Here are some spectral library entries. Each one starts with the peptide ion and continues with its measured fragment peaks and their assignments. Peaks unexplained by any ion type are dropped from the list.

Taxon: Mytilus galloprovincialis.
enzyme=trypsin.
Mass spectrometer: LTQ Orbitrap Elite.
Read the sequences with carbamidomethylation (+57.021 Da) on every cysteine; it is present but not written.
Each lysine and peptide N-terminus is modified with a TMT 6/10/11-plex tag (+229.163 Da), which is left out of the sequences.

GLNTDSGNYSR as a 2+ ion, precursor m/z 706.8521
136.076 : 5039 imm(Y), 158.093 : 1362 y1-NH3, 175.119 : 4561 y1, 230.170 : 6821 intact tag, 245.124 : 2561 y2-NH3,
259.104 : 1050 internal-SGN, 259.197 : 1141 a1, 262.151 : 932 y2, 287.192 : 4705 b1, 372.281 : 1742 a2,
400.275 : 1107 b2, 408.188 : 1016 y3-NH3, 514.319 : 3403 b3, 596.276 : 1071 y5, 665.299 : 953 y6-H2O,
683.311 : 10000 y6, 730.393 : 5293 b5, 798.333 : 1116 y7, 817.426 : 1161 b6, 874.446 : 1910 b7,
960.491 : 1553 a8, 988.493 : 2100 b8, 1013.422 : 1505 y9
Match confidence: secure

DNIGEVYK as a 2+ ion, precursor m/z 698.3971
136.076 : 1182 imm(Y), 230.170 : 10000 intact tag, 345.197 : 3254 b1, 376.276 : 3387 y1, 431.244 : 1508 a2,
459.240 : 3997 b2, 539.338 : 2578 y2, 544.329 : 2361 a3, 572.323 : 1030 b3, 629.344 : 2044 b4,
638.406 : 1231 y3, 730.393 : 2384 a5, 758.386 : 4735 b5, 824.469 : 2691 y5, 857.455 : 1213 b6
Match confidence: secure

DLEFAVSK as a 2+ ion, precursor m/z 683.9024
120.081 : 649 imm(F), 230.170 : 10000 intact tag, 345.197 : 7469 b1, 376.276 : 2631 y1, 430.286 : 2040 a2,
458.281 : 2673 b2, 463.309 : 3900 y2, 559.329 : 2070 a3, 562.376 : 1954 y3, 587.324 : 8665 b3,
633.414 : 2607 y4, 706.398 : 2237 a4, 734.393 : 5360 b4, 777.434 : 1187 a5, 780.482 : 2872 y5,
805.430 : 7185 b5, 904.498 : 2014 b6, 909.521 : 887 y6, 1022.615 : 509 y7, 1366.800 : 2336 precursor
Match confidence: secure